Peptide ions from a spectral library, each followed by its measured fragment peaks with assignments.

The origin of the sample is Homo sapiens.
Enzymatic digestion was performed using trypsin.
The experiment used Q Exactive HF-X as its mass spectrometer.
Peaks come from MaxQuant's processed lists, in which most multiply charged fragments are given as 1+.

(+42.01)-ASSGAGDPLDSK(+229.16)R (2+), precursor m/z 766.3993
110.071: 2
175.119: 6 "y1"
183.149: 2
201.087: 3 "b2"
210.025: 3
213.670: 6
214.082: 2
230.170: 5 "cleaved tag"
252.098: 2
270.108: 4 "b3-H2O"
301.114: 1 "internal-GAGD"
327.130: 9 "b4-H2O"
345.141: 3 "b4"
367.722: 2
376.276: 1
416.178: 1 "b5"
445.298: 1 "internal-SK(+229.16)"
461.281: 1
463.785: 2 "y6-H2O++"
558.814: 1 "y8++"
602.382: 1 "y3-NH3"
619.409: 27 "y3"
666.358: 2 "y11++"
674.404: 1
709.876: 2 "y12++"
717.412: 2 "y4-NH3"
734.436: 1 "y4"
769.420: 2
786.445: 5
788.447: 6
884.540: 2
927.546: 8 "y6-NH3"
944.573: 100 "y6"
1116.625: 2 "y8"
1244.680: 4 "y10"
1373.662: 2
1375.667: 8
1513.780: 3
1531.793: 32 "precursor"
Estimated probability: 0.99

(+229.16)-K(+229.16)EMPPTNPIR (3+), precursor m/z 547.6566
101.071: 3
102.055: 4 "imm(E)"
104.053: 2 "imm(M)"
110.071: 26
112.087: 4 "imm(R-NH3)"
115.021: 6
115.087: 3
116.070: 3
120.081: 9
136.076: 13
142.032: 13
153.037: 2
158.092: 5 "y1-NH3"
160.043: 19
173.150: 4
175.119: 39 "y1"
176.020: 2
176.160: 3
178.053: 10
183.113: 3
183.149: 5
186.124: 6
188.160: 3
195.076: 2
200.139: 3
211.144: 3
213.087: 2
213.377: 3
213.389: 7
214.036: 3
214.043: 2
230.170: 51 "cleaved tag"
233.041: 4
248.181: 9
251.052: 3
262.057: 6
271.174: 3 "y2-NH3"
368.229: 10 "y3-NH3"
370.981: 22
376.275: 23
385.256: 8 "y3"
397.730: 3 "y7++"
398.230: 3
408.288: 3
410.203: 6 "internal-PPTN"
412.992: 10
433.298: 3
457.019: 2
472.785: 6 "b4++"
477.323: 4
482.273: 4 "y4-NH3"
489.359: 7
499.298: 3 "y4"
530.017: 7
531.000: 3
559.433: 9 "a1"
562.351: 2
587.427: 7 "b1"
592.348: 6
602.444: 2
688.476: 26 "a2"
690.381: 3
697.399: 21 "y6"
716.470: 53 "b2"
716.476: 7
718.376: 4
734.421: 3
777.429: 4 "y7-NH3"
789.411: 6
794.451: 15 "y7"
795.455: 19
819.516: 18 "a3"
843.562: 2
847.511: 42 "b3"
858.558: 3
925.493: 4 "y8"
926.493: 6
940.555: 4
945.567: 10
989.567: 6
1030.547: 3
1055.538: 5
1098.638: 3
1115.679: 6
1124.654: 10 "b6-H2O"
1142.664: 15 "b6"
1212.683: 6
1228.710: 8 "a7"
1239.698: 5
1256.703: 2 "b7"
1257.710: 40
1325.711: 4
1326.699: 4
1331.723: 3
1333.715: 2
1469.823: 3
1483.830: 54
1486.837: 31
1597.937: 3
1641.958: 100
Estimated probability: 0.99

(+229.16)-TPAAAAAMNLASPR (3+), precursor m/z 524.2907
102.055: 4
104.053: 12 "imm(M)"
110.071: 14
112.087: 3 "imm(R-NH3)"
115.086: 3
116.071: 2
120.081: 9
136.076: 5
142.050: 3
143.081: 4
156.113: 2
158.092: 7 "y1-NH3"
159.092: 2
169.133: 4
171.076: 12
173.149: 2
175.090: 2
175.119: 36 "y1"
175.156: 2
177.102: 2
188.160: 2
197.128: 4
199.108: 2
200.139: 3
227.103: 4
228.134: 2
230.170: 41 "cleaved tag"
232.141: 2
237.168: 6
246.091: 4
248.180: 6
255.145: 13 "y2-NH3"
271.173: 11
310.213: 2
318.145: 10
331.202: 2
331.219: 9 "b1"
342.177: 2 "y3-NH3"
359.203: 9 "y3"
361.186: 2
365.239: 3
376.275: 31
387.202: 2
389.181: 3
393.233: 8
415.197: 2
430.241: 16 "y4"
430.793: 2
447.313: 4
464.271: 16
467.297: 4
468.301: 4
471.312: 2 "a3"
473.329: 27
484.324: 7
499.308: 12 "b3"
505.317: 3
535.345: 3
542.351: 3 "a4"
543.325: 9 "y5"
562.339: 18
563.339: 43
570.345: 35 "b4"
613.395: 2
633.377: 15
641.382: 40 "b5"
654.429: 2
655.432: 4
656.310: 2
657.368: 15 "y6"
712.419: 23 "b6"
759.460: 3
760.464: 10
771.388: 2 "y7-NH3"
776.495: 2
780.447: 4
783.458: 12 "b7"
788.408: 9 "y7"
818.496: 6
837.467: 7
859.446: 5 "y8"
861.582: 4
873.558: 2
888.574: 6
889.530: 2
890.530: 4
891.536: 51
892.458: 2
930.484: 2 "y9"
950.515: 24
990.626: 5
1018.619: 21
1047.571: 17
1119.669: 11
1147.661: 22
1244.725: 3
1345.764: 5
1373.758: 5
1384.926: 3
1570.996: 100
Estimated probability: 0.99